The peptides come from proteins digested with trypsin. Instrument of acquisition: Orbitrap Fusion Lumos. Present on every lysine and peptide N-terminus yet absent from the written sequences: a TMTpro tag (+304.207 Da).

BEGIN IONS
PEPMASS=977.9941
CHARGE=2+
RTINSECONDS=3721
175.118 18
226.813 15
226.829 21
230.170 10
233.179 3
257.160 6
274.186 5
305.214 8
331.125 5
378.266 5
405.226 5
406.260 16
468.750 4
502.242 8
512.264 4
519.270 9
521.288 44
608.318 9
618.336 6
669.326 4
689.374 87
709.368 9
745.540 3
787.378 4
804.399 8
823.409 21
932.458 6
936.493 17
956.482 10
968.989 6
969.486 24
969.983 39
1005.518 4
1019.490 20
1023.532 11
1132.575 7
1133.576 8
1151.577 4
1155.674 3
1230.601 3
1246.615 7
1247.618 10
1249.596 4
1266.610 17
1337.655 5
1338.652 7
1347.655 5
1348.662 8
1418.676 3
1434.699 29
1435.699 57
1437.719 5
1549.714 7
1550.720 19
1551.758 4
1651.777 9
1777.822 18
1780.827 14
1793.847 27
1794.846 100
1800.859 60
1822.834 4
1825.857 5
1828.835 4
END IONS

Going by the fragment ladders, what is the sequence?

The precursor is at m/z 977.9941, its charge is 2+, and its neutral mass is 1953.974 Da.

Start at 19.018 (water plus a proton) and follow the y series from the C-terminus:
y1 175.118: +156.100 = R
y2 274.186: +99.068 = V
y3 405.226: +131.040 = M
y4 519.270: +114.044 = N
y5 618.336: +99.066 = V
y6 689.374: +71.038 = A
y7 804.399: +115.025 = D
y8 932.458: +128.059 = Q
y9 1019.490: +87.032 = S
y10 1132.575: +113.085 = L/I
y11 1246.615: +114.040 = N
y12 1347.655: +101.040 = T
y13 1434.699: +87.044 = S
y14 1549.714: +115.015 = D
The whole peptide (MH+) lies 405.27 above the last y ion, matching T with the terminal +304.21

Starting from a proton (1.007), the b series reads from the N-terminus:
b1 406.260: +405.253 = T with the terminal +304.21
b2 521.288: +115.028 = D
b3 608.318: +87.030 = S
b4 709.368: +101.050 = T
b5 823.409: +114.041 = N
b6 936.493: +113.084 = L/I
b7 1023.532: +87.039 = S
b8 1151.577: +128.045 = Q
b9 1266.610: +115.033 = D
b10 1337.655: +71.045 = A

Result: TDSTNLSQDAVNMVR, 1953.975 Da (calculated). Caveat: nothing in these steps tells L from I.

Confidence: almost certain
Assignments:
mz,ion
175.118,y1
274.186,y2
405.226,y3
519.270,y4
618.336,y5
689.374,y6
804.399,y7
932.458,y8
1019.490,y9
1132.575,y10
1246.615,y11
1347.655,y12
1434.699,y13
1549.714,y14
406.260,b1
521.288,b2
608.318,b3
709.368,b4
823.409,b5
936.493,b6
1023.532,b7
1151.577,b8
1266.610,b9
1337.655,b10
257.160,y2-NH3
502.242,y4-NH3
787.378,y7-NH3
1005.518,b7-H2O
1133.576,b8-H2O
378.266,a1
968.989,prec-H2O++
969.486,prec-NH3++
331.125,internal SQD
305.214,tag ion
969.983,prec-NH3++ 13C
1247.618,y11 13C
1338.652,b10 13C